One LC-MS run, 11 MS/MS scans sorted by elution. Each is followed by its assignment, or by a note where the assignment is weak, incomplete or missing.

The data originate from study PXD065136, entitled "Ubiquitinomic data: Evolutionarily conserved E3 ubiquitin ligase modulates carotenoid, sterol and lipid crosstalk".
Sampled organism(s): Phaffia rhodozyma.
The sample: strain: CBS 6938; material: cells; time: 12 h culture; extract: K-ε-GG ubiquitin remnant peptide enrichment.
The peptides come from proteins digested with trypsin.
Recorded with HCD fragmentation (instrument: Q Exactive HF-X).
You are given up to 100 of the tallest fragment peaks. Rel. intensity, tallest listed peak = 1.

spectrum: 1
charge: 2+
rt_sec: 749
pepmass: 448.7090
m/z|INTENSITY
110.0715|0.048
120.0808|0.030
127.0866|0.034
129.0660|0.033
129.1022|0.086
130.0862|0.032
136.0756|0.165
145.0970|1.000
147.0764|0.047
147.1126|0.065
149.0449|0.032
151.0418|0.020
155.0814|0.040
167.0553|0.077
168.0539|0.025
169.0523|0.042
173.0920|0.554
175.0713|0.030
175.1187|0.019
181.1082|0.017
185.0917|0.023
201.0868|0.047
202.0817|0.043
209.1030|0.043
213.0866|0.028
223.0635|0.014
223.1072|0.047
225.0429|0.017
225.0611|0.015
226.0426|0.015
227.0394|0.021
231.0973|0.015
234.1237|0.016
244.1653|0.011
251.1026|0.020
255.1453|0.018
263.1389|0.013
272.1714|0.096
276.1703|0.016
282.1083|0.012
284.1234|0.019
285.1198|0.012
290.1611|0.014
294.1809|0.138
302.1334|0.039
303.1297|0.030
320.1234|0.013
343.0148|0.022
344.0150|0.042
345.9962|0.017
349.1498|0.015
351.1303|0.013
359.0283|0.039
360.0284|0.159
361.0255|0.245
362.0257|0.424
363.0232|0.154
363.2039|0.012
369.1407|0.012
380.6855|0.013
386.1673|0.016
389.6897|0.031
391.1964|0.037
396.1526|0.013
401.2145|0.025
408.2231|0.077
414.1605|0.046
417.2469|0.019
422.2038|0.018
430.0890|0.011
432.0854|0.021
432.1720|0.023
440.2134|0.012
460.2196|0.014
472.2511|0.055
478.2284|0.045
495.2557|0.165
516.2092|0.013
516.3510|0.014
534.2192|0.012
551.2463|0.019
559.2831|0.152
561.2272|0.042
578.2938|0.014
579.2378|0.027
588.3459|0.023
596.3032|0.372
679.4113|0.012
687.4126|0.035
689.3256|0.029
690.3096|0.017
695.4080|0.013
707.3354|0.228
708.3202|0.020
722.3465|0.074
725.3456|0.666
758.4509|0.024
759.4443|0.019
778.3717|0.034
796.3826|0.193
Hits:
1. SSYSAEPR | 0.90
Modified residues: none; Calculated mass: 895.4036 Da; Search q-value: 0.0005
Identified fragments: Y immonium = 136.0756; a2 = 147.0764; b2 = 175.0713; y1 = 175.1187; y2-NH3 = 255.1453; y2 = 272.1714; b3-H2O = 320.1234; y3 = 401.2145; y4 = 472.2511; y5 = 559.2831; y6 = 722.3465

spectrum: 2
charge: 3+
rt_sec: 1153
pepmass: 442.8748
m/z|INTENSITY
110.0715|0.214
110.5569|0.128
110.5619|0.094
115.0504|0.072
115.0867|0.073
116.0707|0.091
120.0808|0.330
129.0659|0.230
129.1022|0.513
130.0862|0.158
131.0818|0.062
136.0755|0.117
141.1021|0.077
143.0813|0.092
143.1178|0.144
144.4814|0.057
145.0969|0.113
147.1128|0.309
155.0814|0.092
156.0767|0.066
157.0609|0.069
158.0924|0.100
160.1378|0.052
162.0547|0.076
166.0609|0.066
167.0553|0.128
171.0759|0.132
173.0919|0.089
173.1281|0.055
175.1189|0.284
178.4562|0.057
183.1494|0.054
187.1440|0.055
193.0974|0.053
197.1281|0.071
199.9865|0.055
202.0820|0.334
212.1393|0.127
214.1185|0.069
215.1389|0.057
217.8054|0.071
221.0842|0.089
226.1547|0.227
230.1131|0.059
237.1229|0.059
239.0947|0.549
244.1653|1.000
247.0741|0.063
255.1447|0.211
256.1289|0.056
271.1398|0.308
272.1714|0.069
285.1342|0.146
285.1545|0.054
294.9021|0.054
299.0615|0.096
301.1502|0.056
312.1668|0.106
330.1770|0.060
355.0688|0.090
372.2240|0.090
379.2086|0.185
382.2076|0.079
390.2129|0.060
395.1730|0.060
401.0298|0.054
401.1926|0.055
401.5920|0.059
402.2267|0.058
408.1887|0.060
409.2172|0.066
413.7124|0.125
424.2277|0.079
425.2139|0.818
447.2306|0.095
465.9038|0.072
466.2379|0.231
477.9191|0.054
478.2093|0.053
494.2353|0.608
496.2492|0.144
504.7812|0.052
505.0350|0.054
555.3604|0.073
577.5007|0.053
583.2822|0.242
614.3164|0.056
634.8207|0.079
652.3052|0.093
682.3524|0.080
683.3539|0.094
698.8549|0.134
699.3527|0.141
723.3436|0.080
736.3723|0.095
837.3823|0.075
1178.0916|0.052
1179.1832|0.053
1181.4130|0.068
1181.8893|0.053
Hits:
1. TGLHDQANMDPK | 0.98
Modified residues: none; Calculated mass: 1325.6034 Da; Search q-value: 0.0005
Identified fragments: H immonium = 110.0715; y1-H2O = 129.1022; y1-NH3 = 130.0862; a2 = 131.0818; y1 = 147.1128; y2-H2O = 226.1547; y2 = 244.1653; b4 = 409.2172; b6 = 652.3052; b7 = 723.3436; b8 = 837.3823
Probably co-isolated: SNVSSFSR (2+), giving y1 = 175.1189; b2 = 202.0820; b3 = 301.1502; y4 = 496.2492; y5 = 583.2822; y6 = 682.3524

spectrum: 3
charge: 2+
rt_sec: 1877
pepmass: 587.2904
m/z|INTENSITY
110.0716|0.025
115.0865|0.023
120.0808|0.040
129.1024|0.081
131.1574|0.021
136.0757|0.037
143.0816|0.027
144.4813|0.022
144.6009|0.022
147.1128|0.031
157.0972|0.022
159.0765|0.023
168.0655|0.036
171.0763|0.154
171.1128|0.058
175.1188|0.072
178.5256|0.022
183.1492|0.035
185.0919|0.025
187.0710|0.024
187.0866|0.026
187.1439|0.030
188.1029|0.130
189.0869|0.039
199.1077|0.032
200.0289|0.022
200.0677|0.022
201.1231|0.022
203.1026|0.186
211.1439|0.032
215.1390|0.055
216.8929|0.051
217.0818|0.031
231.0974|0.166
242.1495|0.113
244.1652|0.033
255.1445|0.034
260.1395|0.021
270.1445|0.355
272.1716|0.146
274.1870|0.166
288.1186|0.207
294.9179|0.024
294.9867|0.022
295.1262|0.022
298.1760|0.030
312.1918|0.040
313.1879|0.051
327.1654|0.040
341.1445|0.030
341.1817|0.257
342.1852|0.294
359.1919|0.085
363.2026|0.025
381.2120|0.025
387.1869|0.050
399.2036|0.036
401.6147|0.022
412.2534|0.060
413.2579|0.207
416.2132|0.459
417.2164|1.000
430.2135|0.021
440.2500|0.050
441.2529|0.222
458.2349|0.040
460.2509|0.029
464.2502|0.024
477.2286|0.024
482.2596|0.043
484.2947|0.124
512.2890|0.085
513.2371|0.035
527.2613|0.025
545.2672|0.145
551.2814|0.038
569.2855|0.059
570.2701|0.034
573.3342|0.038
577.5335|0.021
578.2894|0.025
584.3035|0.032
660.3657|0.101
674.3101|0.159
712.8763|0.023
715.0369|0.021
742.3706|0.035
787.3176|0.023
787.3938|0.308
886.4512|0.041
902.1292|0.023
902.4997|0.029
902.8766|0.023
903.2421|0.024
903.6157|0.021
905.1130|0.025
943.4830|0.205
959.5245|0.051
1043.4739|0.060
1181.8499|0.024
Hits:
1. TEGVLESGEPR | 0.99
Modified residues: none; Calculated mass: 1172.5673 Da; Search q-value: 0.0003
Identified fragments: y1 = 175.1188; a2 = 203.1026; b2 = 231.0974; y2-NH3 = 255.1445; y2 = 272.1716; b3 = 288.1186; a4 = 359.1919; b4 = 387.1869; y4 = 458.2349; b5-H2O = 482.2596; y5-H2O = 527.2613; y5 = 545.2672; prec-H2O²⁺ = 578.2894; y6 = 674.3101; y7 = 787.3938; y9 = 943.4830

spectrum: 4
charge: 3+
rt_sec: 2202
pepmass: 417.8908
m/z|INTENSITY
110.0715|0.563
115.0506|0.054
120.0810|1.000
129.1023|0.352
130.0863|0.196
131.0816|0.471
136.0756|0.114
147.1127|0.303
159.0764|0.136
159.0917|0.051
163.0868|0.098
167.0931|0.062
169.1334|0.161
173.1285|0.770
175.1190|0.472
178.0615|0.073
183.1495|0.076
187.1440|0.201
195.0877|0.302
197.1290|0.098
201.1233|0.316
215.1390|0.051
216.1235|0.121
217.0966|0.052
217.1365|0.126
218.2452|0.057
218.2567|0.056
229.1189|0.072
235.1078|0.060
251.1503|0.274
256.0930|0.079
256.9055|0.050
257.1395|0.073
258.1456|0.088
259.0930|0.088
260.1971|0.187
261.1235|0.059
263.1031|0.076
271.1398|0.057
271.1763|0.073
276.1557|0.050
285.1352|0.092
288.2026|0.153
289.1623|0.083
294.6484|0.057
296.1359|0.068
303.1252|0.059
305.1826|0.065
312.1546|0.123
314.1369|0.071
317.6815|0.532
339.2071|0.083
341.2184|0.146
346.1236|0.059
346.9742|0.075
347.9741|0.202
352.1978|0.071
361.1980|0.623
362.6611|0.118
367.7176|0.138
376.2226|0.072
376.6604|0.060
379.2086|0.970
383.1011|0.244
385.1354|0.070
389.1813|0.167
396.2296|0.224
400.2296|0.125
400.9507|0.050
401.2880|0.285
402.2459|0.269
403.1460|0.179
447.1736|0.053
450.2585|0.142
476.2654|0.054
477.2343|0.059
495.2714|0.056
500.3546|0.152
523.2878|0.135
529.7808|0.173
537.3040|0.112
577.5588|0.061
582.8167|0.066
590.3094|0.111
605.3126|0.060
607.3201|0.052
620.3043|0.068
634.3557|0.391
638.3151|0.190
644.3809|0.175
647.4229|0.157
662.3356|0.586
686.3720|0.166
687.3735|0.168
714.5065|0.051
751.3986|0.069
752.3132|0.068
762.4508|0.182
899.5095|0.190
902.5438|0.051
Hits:
1. SAGHHDFVIIR | 0.99
Modified residues: none; Calculated mass: 1250.6520 Da; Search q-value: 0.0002
Identified fragments: H immonium = 110.0715; F immonium = 120.0810; a2 = 131.0816; b2 = 159.0764; y1 = 175.1190; y2-NH3 = 271.1763; y2 = 288.2026; b6²⁺ = 303.1252; b7²⁺ = 376.6604; y3 = 401.2880; GHHD internal = 447.1736; y7²⁺ = 450.2585; y4 = 500.3546; y10²⁺ = 582.8167; y5 = 647.4229; b7 = 752.3132; y6 = 762.4508; y7 = 899.5095

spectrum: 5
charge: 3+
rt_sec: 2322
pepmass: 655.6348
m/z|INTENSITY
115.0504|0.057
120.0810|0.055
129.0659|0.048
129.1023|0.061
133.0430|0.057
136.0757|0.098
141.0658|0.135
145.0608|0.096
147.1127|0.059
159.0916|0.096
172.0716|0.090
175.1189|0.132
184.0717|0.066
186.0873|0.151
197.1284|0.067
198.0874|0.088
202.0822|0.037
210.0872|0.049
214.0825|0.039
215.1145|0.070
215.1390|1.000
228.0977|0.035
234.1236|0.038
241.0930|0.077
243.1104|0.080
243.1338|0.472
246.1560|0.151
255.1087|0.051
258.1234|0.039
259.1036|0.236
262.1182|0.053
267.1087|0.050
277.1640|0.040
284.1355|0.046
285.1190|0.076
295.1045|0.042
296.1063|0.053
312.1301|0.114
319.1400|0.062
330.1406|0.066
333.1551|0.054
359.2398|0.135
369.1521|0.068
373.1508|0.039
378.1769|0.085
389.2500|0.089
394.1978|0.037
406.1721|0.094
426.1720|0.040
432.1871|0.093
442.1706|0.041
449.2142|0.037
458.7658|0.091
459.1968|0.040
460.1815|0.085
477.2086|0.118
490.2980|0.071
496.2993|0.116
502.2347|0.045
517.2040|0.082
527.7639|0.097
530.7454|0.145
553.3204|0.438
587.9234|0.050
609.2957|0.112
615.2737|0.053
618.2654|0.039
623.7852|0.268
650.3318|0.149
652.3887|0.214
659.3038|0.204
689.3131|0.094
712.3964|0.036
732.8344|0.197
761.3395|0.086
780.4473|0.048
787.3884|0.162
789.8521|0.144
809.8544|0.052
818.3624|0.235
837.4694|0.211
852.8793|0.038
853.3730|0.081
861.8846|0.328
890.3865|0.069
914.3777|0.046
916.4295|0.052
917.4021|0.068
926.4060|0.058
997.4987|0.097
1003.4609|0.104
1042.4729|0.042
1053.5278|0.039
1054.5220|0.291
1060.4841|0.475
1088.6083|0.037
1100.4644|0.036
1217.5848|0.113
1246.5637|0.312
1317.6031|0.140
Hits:
1. LESGNFAWGSEHC[+57.0215]TK[+114.0429]K | 0.98
Modified residues: carbamidomethylation on C13 and a diglycine remnant of ubiquitin on K15; Calculated mass: 1963.8847 Da; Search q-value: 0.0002
Identified fragments: F immonium = 120.0810; y1-H2O = 129.1023; C(cam) immonium = 133.0430; SG internal = 145.0608; y1 = 147.1127; W immonium = 159.0916; GN internal = 172.0716; a2 = 215.1390; NF-CO internal = 234.1236; SGN-H2O internal = 241.0930; b2 = 243.1338; AW internal = 258.1234; SGN internal = 259.1036; NF internal = 262.1182; EH internal = 267.1087; GNF internal = 319.1400; NFA internal = 333.1551; y2 = 389.2500; y5²⁺ = 394.1978; SGNF internal = 406.1721; WGSE internal = 460.1815; y3 = 490.2980; y7²⁺ = 502.2347; y8²⁺ = 530.7454; y9-NH3²⁺ = 615.2737; y9²⁺ = 623.7852; y4 = 650.3318; y10²⁺ = 659.3038; y11²⁺ = 732.8344; y5 = 787.3884; y12²⁺ = 789.8521; y13-NH3²⁺ = 809.8544; y13²⁺ = 818.3624; y14-H2O²⁺ = 852.8793; y14-NH3²⁺ = 853.3730; y14²⁺ = 861.8846; y6 = 916.4295; y15-H2O²⁺ = 917.4021; y15²⁺ = 926.4060; y7 = 1003.4609; y8-H2O = 1042.4729; y8 = 1060.4841; y9 = 1246.5637; y10 = 1317.6031
Probably co-isolated: GGAGSGGGSC[+57.0215]YGC[+57.0215]GQVGHLAR (3+), giving b2 = 115.0504; y1 = 175.1189; b3 = 186.0873; b4 = 243.1104; y2 = 246.1560; b5 = 330.1406; y3 = 359.2398; y4 = 496.2993; y5 = 553.3204; y6 = 652.3887; y7 = 780.4473; y8 = 837.4694; y9 = 997.4987; y10 = 1054.5220; y11 = 1217.5848

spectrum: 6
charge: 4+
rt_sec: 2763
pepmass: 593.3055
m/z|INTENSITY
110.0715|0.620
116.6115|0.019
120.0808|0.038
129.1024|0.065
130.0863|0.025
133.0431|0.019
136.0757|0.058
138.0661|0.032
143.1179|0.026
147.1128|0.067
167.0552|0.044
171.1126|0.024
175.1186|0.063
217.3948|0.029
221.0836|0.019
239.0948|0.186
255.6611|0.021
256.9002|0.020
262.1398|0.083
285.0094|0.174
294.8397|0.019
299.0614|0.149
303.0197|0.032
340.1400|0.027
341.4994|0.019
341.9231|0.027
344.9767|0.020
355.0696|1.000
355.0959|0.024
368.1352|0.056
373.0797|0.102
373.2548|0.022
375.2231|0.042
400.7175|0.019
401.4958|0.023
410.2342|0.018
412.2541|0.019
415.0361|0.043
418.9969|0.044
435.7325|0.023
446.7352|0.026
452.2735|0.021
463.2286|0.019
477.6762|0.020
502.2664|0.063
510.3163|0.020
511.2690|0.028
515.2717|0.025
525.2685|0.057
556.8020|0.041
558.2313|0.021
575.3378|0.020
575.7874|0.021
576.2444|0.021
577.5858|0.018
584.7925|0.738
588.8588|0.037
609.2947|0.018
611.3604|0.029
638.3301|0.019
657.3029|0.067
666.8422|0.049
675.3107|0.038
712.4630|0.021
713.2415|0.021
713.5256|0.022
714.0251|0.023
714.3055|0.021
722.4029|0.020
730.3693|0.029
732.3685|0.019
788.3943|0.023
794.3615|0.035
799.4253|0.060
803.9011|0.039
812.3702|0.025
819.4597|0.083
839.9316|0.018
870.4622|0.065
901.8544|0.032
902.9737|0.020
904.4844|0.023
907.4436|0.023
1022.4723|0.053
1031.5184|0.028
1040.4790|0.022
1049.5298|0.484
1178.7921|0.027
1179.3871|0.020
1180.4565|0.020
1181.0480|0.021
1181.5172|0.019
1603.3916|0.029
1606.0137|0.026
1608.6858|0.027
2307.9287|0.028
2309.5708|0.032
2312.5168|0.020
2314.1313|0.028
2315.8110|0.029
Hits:
1. KPVHLTAC[+57.0215]MGYK[+114.0429]AGMTHVVR | 0.99
Modified residues: carbamidomethylation on C8 and a diglycine remnant of ubiquitin on K12; Calculated mass: 2369.1919 Da; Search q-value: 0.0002
Identified fragments: H immonium = 110.0715; C(cam) immonium = 133.0431; Y immonium = 136.0757; y1 = 175.1186; y4²⁺ = 255.6611; y3 = 373.2548; y8²⁺ = 435.7325; y4 = 510.3163; y9²⁺ = 556.8020; y5 = 611.3604; y10²⁺ = 638.3301; y11²⁺ = 666.8422; y12²⁺ = 732.3685; y7 = 799.4253; y13²⁺ = 812.3702; y8 = 870.4622

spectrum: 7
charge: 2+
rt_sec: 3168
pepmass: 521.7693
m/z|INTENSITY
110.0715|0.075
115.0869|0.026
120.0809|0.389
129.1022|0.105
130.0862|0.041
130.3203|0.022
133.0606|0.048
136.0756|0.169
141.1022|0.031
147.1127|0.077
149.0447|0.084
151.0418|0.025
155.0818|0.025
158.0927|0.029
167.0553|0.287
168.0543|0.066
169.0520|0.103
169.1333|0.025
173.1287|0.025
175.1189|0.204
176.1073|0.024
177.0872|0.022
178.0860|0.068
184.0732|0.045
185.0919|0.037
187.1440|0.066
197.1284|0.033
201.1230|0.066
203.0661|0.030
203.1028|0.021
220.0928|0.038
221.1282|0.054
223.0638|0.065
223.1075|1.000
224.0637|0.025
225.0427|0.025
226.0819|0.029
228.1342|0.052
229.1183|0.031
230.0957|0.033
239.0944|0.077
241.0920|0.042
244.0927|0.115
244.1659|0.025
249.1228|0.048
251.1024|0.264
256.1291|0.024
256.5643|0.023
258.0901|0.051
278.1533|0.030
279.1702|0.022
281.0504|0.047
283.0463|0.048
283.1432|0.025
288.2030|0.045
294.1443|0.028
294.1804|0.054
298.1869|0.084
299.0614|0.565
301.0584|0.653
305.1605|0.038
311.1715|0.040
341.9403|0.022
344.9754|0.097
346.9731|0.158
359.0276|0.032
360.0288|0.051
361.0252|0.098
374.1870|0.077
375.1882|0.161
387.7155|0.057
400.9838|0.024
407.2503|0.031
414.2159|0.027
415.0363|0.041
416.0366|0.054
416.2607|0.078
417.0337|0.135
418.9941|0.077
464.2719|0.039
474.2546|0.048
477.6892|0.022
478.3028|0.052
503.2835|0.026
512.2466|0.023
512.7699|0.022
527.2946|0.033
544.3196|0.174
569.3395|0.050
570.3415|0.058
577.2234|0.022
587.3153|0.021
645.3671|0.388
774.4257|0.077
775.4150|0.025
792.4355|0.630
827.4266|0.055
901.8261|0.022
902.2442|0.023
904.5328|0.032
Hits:
1. SYFTQQLR | 0.99
Modified residues: none; Calculated mass: 1041.5243 Da; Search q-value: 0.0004
Identified fragments: F immonium = 120.0809; Y immonium = 136.0756; y1-NH3 = 158.0927; y1 = 175.1189; a2 = 223.1075; b2 = 251.1024; y2 = 288.2030; y6-H2O²⁺ = 387.7155; y3 = 416.2607; y4-NH3 = 527.2946; y4 = 544.3196; y5 = 645.3671; y6-H2O = 774.4257; y6-NH3 = 775.4150; y6 = 792.4355

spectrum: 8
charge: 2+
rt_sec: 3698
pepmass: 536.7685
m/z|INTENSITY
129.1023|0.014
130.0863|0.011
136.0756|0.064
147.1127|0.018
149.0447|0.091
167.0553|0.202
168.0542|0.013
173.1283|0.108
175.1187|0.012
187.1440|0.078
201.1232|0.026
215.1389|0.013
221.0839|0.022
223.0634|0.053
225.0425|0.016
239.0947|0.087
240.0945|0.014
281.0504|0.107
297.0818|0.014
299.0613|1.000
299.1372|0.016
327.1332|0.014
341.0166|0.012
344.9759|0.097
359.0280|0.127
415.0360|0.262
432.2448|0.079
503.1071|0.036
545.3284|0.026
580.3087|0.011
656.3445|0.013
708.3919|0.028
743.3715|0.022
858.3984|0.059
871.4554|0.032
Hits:
1. TLDYYLER | 0.90
Modified residues: none; Calculated mass: 1071.5237 Da; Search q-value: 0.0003
Identified fragments: Y immonium = 136.0756; y1 = 175.1187; a2 = 187.1440; b2 = 215.1389; y4 = 580.3087; y5 = 743.3715; y6 = 858.3984
Probably co-isolated: SLYYLPSTK (2+), giving y1 = 147.1127; b2 = 201.1232; y4 = 432.2448; y5 = 545.3284; y6 = 708.3919; y7 = 871.4554

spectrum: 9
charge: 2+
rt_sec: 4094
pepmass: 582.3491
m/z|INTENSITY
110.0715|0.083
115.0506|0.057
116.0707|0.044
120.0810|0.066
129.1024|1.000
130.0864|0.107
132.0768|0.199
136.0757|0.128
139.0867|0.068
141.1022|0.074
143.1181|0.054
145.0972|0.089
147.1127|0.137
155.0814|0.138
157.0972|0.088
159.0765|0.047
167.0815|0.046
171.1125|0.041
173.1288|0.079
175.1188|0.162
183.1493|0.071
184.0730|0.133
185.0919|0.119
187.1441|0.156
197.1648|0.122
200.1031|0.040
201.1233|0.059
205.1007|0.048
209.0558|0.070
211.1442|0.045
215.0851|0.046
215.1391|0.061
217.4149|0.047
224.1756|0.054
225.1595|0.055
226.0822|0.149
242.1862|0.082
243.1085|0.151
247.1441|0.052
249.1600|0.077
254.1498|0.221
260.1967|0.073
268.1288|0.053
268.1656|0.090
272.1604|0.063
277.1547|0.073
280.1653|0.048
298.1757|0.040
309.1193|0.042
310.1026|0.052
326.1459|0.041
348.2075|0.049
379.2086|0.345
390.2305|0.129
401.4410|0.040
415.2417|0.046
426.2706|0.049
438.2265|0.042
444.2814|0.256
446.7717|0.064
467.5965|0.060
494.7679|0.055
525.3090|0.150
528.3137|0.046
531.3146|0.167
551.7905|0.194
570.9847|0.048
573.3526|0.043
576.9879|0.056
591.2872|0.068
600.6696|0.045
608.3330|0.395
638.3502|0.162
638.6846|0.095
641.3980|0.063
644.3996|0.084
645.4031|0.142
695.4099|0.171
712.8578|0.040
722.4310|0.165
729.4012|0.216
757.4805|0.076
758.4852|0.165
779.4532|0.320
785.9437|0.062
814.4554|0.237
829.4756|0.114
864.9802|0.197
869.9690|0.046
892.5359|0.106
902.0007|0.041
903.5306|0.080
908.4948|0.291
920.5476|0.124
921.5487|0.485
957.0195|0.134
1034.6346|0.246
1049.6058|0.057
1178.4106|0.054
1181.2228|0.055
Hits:
1. ASLLGPLHSLR | 0.90
Modified residues: none; Calculated mass: 1162.6822 Da; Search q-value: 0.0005
Identified fragments: H immonium = 110.0715; b2 = 159.0765; y1 = 175.1188; b3-H2O = 254.1498; b3 = 272.1604; y7²⁺ = 390.2305; y8²⁺ = 446.7717; y6 = 722.4310; y7 = 779.4532; y8 = 892.5359

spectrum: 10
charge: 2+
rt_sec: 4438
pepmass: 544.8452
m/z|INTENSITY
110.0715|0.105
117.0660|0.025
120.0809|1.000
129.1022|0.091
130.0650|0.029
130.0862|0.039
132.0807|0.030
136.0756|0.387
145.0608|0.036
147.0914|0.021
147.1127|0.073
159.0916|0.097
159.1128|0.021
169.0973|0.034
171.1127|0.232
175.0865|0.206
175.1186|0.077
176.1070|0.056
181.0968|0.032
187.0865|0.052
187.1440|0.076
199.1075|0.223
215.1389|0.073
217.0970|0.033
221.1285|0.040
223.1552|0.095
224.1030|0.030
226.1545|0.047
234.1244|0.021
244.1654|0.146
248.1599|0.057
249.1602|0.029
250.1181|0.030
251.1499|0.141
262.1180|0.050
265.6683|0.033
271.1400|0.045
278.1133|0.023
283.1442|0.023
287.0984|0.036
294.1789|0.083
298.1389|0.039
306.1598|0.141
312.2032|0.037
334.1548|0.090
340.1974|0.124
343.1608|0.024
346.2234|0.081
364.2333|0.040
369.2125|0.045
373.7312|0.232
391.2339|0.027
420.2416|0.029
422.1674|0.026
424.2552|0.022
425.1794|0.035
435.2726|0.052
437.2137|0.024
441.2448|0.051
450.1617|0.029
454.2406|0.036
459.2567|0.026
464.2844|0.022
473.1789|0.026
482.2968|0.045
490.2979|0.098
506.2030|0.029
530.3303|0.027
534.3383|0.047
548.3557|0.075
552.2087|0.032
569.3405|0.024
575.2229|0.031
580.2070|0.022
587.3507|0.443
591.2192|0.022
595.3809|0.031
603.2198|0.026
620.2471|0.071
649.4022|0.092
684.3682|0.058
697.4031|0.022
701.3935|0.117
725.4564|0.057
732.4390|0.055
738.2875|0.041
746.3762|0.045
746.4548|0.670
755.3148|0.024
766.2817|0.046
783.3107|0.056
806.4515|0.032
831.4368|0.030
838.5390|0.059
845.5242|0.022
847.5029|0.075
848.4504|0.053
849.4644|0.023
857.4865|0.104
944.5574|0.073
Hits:
1. HLLPSLALPK | 0.90
Modified residues: none; Calculated mass: 1087.6754 Da; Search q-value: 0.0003
Identified fragments: H immonium = 110.0715; y1-H2O = 129.1022; y1-NH3 = 130.0862; y1 = 147.1127; a2 = 223.1552; y2-H2O = 226.1545; y2 = 244.1654; b2 = 251.1499; b3-H2O = 346.2234; b3 = 364.2333; y7 = 725.4564; b7 = 732.4390; y8 = 838.5390; b8 = 845.5242
Probably co-isolated: GSPTPTLFLR (2+), giving b2 = 145.0608; y1 = 175.1186; b4 = 343.1608; y3 = 435.2726; y4 = 548.3557; y5 = 649.4022; y6 = 746.4548; y7 = 847.5029; y8 = 944.5574

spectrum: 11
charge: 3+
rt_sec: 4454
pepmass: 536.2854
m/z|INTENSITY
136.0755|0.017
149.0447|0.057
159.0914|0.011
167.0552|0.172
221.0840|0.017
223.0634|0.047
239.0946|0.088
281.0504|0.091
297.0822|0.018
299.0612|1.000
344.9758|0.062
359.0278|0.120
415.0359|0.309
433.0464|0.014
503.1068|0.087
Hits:
1. WMNLALYQGAPSKK | 0.60
2. anything else | 0.40
Identified fragments: Y immonium = 136.0755; W immonium = 159.0914